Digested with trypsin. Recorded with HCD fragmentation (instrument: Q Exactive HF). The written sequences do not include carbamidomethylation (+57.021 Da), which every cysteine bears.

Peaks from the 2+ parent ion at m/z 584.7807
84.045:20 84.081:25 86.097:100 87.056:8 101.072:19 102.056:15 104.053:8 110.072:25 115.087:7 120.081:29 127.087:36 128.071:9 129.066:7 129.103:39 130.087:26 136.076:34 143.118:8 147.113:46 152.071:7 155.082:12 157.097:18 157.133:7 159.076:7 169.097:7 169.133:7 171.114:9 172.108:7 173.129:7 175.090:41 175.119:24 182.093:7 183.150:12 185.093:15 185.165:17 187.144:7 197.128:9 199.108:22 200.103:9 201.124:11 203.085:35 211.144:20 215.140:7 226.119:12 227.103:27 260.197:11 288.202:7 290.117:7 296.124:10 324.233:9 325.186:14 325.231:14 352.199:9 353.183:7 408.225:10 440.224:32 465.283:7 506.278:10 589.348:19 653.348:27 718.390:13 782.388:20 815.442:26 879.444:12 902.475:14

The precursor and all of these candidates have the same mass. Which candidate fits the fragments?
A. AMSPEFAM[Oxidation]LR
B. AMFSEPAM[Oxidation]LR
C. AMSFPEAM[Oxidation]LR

A = AMSPEFAM[Oxidation]LR.

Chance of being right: 0.99
Interpreted peaks:
175.12	y1
288.20	y2
506.28	y4
653.35	y5
782.39	y6
879.44	y7
440.22	y7^2
203.09	b2
290.12	b3
589.35	y5-64
718.39	y6-64
815.44	y7-64
408.23	y7-64^2
902.48	y8-64
175.09	a2
84.05	E-18 immonium
86.10	L/I immonium
102.06	E immonium
104.05	M immonium
120.08	F immonium